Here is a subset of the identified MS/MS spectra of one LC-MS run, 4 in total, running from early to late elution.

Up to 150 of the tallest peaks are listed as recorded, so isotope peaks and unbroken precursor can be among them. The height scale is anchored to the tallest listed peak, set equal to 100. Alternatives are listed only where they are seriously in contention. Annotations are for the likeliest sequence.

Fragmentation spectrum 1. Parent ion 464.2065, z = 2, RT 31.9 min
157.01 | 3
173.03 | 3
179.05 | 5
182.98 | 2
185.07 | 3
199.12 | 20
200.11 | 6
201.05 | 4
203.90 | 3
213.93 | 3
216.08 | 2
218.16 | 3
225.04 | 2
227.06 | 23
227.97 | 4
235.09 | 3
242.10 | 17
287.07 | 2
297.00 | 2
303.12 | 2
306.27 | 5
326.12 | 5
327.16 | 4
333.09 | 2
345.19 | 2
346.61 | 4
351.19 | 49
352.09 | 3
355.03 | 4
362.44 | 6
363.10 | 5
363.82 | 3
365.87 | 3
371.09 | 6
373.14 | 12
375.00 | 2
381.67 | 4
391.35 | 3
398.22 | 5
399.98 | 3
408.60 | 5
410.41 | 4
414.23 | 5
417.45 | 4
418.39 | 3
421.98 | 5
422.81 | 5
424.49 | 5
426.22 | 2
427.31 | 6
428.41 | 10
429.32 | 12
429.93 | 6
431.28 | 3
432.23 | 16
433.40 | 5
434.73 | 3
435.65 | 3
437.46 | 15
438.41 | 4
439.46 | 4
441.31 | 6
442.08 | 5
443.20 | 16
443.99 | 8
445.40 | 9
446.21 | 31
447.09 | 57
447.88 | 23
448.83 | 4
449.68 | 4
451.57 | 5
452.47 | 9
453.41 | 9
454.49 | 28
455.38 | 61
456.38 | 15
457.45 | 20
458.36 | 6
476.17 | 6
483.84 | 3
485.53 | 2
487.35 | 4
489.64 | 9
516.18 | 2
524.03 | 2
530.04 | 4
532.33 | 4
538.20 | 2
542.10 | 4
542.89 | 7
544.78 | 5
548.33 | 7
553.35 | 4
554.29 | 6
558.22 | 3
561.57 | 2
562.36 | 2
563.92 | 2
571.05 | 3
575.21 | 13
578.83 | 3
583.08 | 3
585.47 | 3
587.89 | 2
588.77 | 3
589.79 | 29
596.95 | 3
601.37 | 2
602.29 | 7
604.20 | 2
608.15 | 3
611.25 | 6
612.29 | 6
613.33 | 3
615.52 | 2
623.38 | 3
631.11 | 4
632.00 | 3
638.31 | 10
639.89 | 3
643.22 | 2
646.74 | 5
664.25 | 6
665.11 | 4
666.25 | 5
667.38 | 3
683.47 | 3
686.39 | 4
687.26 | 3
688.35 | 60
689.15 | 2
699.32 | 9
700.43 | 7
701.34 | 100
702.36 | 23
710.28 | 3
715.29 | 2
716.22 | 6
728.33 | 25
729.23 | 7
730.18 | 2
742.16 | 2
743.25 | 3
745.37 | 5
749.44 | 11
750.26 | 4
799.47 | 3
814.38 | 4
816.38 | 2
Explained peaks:
y1 179.05
y2 326.12
y6 728.33
y6 iso1 729.23
b7 749.44
b7 iso1 750.26
Peptide: KAPTGFM[+15.9949]C[+57.0215] (confidence 0.90)

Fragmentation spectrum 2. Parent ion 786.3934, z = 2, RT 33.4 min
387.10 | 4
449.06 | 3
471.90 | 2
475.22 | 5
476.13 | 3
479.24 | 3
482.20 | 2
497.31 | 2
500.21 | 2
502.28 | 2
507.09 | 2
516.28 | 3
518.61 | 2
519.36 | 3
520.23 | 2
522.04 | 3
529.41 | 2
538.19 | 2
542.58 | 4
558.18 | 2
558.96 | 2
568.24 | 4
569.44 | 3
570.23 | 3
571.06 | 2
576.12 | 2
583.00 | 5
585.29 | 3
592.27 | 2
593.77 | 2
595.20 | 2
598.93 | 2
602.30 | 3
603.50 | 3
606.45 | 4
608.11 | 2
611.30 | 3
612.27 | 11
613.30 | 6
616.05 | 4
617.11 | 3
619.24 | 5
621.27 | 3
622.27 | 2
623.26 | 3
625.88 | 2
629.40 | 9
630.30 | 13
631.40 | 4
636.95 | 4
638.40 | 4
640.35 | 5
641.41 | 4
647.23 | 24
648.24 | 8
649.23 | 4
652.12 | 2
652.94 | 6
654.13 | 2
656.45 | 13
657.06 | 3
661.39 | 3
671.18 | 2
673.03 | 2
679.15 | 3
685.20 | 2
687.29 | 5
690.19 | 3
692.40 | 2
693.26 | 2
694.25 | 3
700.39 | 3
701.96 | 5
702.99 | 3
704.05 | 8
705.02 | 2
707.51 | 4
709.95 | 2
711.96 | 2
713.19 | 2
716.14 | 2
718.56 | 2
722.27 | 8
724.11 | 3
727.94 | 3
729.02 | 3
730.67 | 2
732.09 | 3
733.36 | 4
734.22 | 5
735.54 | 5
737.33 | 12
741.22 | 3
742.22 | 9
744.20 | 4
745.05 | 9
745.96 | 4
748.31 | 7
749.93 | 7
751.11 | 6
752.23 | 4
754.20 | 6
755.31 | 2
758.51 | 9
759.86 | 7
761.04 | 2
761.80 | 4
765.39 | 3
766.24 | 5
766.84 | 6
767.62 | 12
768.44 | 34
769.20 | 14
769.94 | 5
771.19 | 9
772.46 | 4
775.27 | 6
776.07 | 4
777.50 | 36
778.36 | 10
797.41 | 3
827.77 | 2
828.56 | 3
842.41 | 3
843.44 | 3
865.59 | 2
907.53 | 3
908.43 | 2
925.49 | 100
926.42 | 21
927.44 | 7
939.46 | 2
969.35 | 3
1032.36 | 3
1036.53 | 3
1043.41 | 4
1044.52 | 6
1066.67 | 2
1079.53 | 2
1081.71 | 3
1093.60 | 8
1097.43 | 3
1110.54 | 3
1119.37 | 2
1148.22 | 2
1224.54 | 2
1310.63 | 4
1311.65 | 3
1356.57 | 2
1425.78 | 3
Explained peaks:
y4 475.22
a6 619.24
b6-H2O 629.40
b6-NH3 630.30
b6-NH3 iso1 631.40
b6 647.23
b6 iso1 648.24
y13++ 656.45
y14-H2O++ 704.05
y7 771.19
prec-H2O++ 777.50
y9 925.49
y9 iso1 926.42
b10 969.35
y11-NH3 1093.60
b11 1097.43
y11 1110.54
y12 1224.54
b13 1310.63
Peptide: FLSNGQPGPAQNVDK (confidence 0.99)

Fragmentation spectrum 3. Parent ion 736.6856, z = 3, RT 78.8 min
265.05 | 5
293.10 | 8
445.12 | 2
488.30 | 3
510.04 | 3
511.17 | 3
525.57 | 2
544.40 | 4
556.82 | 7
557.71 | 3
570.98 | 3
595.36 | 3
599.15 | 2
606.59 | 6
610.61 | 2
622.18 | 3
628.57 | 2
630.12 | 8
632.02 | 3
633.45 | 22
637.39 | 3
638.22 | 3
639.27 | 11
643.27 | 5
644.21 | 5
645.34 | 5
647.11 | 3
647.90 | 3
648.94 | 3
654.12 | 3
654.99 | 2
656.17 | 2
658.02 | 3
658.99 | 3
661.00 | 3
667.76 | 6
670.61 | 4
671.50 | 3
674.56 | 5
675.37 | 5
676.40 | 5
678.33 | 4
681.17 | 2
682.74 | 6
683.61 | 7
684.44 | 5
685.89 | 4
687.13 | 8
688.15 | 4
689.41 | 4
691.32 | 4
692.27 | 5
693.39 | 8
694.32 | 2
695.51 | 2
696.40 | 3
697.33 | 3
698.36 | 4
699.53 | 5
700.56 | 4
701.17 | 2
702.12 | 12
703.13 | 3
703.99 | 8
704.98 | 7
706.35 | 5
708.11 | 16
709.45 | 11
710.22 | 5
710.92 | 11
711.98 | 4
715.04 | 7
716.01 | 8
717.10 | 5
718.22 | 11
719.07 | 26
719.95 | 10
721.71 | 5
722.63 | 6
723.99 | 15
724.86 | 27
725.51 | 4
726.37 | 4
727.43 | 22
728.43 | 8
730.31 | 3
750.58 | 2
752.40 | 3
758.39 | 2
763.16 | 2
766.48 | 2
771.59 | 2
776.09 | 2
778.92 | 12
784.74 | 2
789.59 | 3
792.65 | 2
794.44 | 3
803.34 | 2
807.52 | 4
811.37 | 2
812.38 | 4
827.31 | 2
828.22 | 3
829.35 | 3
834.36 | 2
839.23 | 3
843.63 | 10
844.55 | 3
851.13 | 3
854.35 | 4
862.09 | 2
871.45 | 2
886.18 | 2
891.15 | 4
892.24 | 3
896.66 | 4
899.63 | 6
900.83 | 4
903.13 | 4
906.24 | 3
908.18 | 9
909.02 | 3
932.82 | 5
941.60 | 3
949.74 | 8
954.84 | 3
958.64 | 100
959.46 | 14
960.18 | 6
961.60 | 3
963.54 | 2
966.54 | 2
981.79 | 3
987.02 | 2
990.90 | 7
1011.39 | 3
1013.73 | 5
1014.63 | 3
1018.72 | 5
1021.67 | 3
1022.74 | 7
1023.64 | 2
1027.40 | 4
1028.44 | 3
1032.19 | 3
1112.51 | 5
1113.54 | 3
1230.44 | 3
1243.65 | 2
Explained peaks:
b2 293.10
y10++ 630.12
b17+++ or y17+++ 639.27
y5 675.37
y12++ 708.11
y14++ 778.92
y15++ 843.63
y16++ 908.18
y17++ 958.64
Peptide: YETEEAAGVAHFVEHMLFK (confidence 0.98)

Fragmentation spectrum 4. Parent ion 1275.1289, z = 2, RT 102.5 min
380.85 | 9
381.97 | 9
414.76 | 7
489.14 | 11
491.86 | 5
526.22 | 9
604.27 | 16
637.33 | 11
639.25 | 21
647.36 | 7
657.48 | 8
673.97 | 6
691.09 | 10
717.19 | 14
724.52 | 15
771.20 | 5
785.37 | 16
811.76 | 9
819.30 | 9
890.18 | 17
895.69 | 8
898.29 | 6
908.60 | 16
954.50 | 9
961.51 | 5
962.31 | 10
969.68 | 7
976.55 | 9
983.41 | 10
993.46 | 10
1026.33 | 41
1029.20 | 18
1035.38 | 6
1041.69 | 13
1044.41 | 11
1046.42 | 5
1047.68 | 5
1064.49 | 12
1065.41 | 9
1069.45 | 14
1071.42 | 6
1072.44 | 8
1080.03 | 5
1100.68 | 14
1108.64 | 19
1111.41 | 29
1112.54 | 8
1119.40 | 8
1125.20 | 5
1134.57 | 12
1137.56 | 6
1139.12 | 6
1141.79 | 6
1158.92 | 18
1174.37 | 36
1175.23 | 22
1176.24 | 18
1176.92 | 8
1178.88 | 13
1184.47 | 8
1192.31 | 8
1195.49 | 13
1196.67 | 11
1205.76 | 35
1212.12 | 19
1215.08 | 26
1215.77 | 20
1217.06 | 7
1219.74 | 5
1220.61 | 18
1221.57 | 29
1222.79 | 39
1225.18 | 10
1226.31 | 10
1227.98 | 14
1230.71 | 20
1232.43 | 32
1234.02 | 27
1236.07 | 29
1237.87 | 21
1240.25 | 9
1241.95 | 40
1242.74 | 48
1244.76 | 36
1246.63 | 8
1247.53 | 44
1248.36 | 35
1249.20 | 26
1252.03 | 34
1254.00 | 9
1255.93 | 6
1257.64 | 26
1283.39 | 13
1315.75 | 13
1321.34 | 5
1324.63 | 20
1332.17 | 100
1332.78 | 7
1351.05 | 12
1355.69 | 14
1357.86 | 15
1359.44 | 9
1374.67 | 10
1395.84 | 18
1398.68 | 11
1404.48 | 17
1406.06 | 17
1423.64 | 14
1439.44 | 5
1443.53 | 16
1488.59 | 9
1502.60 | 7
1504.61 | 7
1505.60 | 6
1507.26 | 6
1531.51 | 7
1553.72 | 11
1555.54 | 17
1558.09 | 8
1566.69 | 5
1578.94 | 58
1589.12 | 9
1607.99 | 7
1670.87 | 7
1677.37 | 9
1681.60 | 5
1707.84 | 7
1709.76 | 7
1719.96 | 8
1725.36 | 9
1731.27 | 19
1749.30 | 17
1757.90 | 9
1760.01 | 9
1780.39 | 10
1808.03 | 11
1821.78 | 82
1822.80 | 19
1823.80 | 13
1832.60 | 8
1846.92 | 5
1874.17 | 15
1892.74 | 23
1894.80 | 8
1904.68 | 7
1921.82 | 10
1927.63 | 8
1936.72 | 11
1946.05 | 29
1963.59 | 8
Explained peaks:
y5 489.14
y6 604.27
b8-H2O 639.25
b8 657.48
y7 717.19
b11 954.50
y9-NH3 976.55
y9 993.46
y20++ 1026.33
y10-NH3 1047.68
y10 1064.49
y11 1195.49
y11 iso1 1196.67
y13 1395.84
y16-NH3 1707.84
b18 1719.96
y17 1821.78
y17 iso1 1822.80
y18 1892.74
b20 or y19-H2O 1946.05
Peptide: AAGEIGSAAPEEASLMAYLIDAVSGR (confidence 0.99)

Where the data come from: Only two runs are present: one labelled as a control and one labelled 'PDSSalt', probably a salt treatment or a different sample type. Digestion: trypsin. Tandem mass spectra were obtained by CID. MS2 resolution: low (0.5 m/z tolerance).